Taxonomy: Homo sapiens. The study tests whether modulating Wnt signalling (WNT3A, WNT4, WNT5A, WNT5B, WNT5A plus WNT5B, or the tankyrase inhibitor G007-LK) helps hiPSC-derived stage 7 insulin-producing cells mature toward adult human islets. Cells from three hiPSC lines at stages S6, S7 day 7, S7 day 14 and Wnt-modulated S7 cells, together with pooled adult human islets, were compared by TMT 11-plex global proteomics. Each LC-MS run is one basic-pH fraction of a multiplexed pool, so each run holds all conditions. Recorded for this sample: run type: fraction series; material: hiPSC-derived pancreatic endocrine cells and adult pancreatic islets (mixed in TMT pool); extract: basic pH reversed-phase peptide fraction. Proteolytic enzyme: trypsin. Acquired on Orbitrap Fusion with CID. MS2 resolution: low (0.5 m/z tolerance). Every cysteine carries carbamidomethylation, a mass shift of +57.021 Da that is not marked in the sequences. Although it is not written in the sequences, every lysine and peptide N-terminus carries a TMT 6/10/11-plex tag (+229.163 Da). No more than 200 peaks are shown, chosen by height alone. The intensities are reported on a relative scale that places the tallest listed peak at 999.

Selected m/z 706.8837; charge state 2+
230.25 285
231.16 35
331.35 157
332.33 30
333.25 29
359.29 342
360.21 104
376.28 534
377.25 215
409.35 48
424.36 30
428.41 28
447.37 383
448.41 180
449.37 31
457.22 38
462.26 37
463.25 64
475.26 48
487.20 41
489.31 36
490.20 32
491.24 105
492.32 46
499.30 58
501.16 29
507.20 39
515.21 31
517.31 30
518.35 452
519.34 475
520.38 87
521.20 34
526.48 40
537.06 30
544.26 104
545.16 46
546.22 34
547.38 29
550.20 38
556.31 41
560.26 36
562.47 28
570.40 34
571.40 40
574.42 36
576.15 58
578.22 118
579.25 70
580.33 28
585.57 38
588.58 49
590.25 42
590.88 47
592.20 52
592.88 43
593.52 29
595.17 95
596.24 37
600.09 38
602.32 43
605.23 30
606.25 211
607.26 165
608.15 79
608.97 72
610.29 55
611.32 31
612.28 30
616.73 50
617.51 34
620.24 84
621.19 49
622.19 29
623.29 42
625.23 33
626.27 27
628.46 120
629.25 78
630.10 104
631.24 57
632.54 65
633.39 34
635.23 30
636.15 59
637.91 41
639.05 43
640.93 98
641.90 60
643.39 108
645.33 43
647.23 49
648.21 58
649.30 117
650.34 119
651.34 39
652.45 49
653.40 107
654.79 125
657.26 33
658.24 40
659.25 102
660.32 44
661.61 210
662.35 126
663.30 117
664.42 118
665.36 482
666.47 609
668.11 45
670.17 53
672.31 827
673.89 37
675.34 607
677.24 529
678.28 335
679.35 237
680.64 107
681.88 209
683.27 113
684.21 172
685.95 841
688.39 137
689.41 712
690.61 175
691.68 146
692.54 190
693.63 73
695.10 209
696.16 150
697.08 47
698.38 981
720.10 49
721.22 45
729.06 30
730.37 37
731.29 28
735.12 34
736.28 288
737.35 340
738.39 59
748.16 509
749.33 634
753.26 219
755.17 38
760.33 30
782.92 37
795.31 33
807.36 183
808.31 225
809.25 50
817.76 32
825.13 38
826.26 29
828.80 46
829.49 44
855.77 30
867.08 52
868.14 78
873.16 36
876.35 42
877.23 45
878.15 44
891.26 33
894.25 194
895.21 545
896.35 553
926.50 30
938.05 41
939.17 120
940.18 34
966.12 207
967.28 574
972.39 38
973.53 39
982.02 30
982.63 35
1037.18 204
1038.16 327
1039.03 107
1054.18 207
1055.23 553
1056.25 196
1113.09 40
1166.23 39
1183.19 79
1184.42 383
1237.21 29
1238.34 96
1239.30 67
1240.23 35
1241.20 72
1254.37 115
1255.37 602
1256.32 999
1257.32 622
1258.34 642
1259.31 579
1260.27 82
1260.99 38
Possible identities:
#1 ECSAAFAAK: very strong
Modified residues: only the fixed ones; Error: -0.5 ppm; Intensity explained: 18%; Backbone bonds with an ion: 8 of 8; Protein's organism: Homo sapiens; Observed mass: 1411.753 Da
Explained peaks: 331.35 (a1); 359.29 (b1); 360.21 (b1 isotope); 376.28 (y1); 447.37 (y2); 491.24 (a2); 518.35 (y3); 519.34 (b2); 520.38 (b2 isotope); 578.22 (a3); 606.25 (b3); 659.25 (b4-H2O); 660.32 (b4-H2O isotope); 665.36 (y4); 677.24 (b4); 730.37 (b5-H2O); 736.28 (y5); 748.16 (b5); 807.36 (y6)